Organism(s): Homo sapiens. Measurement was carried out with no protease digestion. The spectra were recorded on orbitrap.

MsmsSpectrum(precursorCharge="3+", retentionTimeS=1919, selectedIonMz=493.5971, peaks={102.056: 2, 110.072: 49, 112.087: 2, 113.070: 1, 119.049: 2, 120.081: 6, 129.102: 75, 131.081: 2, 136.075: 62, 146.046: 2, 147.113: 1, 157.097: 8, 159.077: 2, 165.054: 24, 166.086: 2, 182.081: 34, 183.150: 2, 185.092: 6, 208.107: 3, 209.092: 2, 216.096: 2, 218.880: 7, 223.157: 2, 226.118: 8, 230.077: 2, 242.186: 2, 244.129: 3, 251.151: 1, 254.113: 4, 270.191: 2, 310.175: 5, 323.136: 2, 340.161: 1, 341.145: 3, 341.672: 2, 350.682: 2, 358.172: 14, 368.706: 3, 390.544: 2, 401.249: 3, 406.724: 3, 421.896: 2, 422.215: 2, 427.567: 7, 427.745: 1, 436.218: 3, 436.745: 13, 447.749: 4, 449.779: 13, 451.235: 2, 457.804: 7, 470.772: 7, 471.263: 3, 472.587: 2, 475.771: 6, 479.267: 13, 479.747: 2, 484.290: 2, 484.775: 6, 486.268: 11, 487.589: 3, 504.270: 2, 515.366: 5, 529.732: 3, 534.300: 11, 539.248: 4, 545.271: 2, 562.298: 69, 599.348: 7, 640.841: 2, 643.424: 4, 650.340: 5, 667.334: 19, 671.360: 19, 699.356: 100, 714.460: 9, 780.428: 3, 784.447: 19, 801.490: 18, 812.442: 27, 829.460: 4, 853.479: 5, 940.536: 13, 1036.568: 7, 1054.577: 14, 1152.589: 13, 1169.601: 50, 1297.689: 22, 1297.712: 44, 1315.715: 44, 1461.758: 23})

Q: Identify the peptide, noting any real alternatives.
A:
#1 RLYEHIKNDKY	99%

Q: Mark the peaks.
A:
imm(E)	102.06
imm(H)	110.07
imm(R-NH3)	112.09
imm(Y)	136.08
y1	182.08
internal-HI-CO	223.16
internal-ND	230.08
internal-IK	242.19
internal-DK	244.13
internal-HI	251.15
b2	270.19
y2	310.18
b5-NH3 2+	341.67
internal-KND	358.17
b6 2+	406.72
b7 2+	470.77
internal-KNDK	486.27
p-H2O 3+	487.59
a4	534.30
y4	539.25
b4-NH3	545.27
b4	562.30
b10-NH3 2+	640.84
y5	667.33
a5	671.36
b5	699.36
y6	780.43
a6	784.45
b6	812.44
b7	940.54
b8-H2O	1036.57
b8	1054.58
b9-NH3	1152.59
b9	1169.60
b10	1297.71